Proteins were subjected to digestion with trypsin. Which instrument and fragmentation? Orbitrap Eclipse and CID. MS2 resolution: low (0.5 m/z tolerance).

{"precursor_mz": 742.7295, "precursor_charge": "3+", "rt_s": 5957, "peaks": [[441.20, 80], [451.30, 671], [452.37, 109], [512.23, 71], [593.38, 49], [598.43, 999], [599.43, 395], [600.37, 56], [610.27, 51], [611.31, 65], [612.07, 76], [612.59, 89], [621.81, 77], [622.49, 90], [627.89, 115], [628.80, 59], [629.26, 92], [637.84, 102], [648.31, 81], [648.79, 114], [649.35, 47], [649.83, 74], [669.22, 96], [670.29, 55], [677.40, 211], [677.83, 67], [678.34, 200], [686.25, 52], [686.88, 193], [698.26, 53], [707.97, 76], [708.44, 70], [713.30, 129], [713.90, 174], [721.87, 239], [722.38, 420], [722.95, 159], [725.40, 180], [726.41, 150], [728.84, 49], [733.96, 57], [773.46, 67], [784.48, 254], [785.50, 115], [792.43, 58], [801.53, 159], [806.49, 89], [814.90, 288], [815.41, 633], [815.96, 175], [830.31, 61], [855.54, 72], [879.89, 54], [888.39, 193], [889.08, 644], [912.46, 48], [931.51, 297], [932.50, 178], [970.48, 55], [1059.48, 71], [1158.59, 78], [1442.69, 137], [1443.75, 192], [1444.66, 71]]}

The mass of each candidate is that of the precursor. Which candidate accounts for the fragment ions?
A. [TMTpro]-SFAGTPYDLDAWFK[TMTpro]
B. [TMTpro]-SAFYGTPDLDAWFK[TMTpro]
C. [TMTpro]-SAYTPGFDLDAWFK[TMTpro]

[TMTpro]-SAFYGTPDLDAWFK[TMTpro], candidate B. Matching b and y ions: 8 for A, 11 for B and 7 for C.

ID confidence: near certain, 99%
Annotation: 451.30 -> y1; 452.37 -> y1 iso1; 598.43 -> y2; 599.43 -> y2 iso1; 610.27 -> b3; 629.26 -> b9++; 648.79 -> y8++; 677.40 -> b10-H2O++; 721.87 -> b11++; 773.46 -> b4; 784.48 -> y3; 785.50 -> y3 iso1; 814.90 -> b12++; 830.31 -> b5; 855.54 -> y4; 888.39 -> b13++; 931.51 -> b6; 932.50 -> b6 iso1; 970.48 -> y5; 1442.69 -> b11